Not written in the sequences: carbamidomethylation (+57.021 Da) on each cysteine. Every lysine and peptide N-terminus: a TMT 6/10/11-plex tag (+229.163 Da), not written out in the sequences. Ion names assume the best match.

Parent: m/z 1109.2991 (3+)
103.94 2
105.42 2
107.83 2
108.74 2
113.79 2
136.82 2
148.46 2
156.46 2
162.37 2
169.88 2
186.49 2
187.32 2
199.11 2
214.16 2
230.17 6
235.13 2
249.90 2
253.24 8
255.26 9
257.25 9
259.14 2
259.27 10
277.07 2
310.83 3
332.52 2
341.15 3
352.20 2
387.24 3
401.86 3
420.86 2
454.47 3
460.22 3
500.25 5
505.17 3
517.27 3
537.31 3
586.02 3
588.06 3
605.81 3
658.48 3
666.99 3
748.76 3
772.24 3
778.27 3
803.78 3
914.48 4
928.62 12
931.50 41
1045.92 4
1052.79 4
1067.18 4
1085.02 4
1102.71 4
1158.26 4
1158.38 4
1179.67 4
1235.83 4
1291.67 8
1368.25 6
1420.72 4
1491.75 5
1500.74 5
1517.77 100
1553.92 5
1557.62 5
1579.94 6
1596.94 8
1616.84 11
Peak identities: y5 (517.27) | y9 (931.50) | y12 +NFV (1291.67) | y13 +E (1420.72) | y14 +P (1517.77) | y15 +V (1616.84) | b4 (928.62) | b10 (1596.94) | y5-NH3 (500.25) | y9-NH3 (914.48) | y14-NH3 (1500.74) | b10-NH3 (1579.94) | int. PT (199.11) | int. PEN (341.15) | tag ion (230.17)
Best candidate: LDLKPVLEETIVPENFVPLGFPTGSR
Probability: 0.90
Elemental formula: C149[13C]8H251N33[15N]2O43; Calculated mass: 3324.8739 Da; Mass error: +0.5 ppm; Intensity explained: 55%; Cleavages seen: 8 of 25; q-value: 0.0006; Organism: Mytilus galloprovincialis; Order not shown by the fragments: L1-K4, P5-T10, N15-V17, P18-F21, P22-R26

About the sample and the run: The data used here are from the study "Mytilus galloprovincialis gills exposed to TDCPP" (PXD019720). The specimen is from Mytilus galloprovincialis. Experimental condition: run type: fraction series; material: gills; mixed conditions: control, solvent control (acetone) and TDCPP 10 µg/L at 7 and 28 days; extract: high pH reversed-phase peptide fraction; fraction: fraction 7. The proteins were cleaved with trypsin. Acquired on LTQ Orbitrap Elite.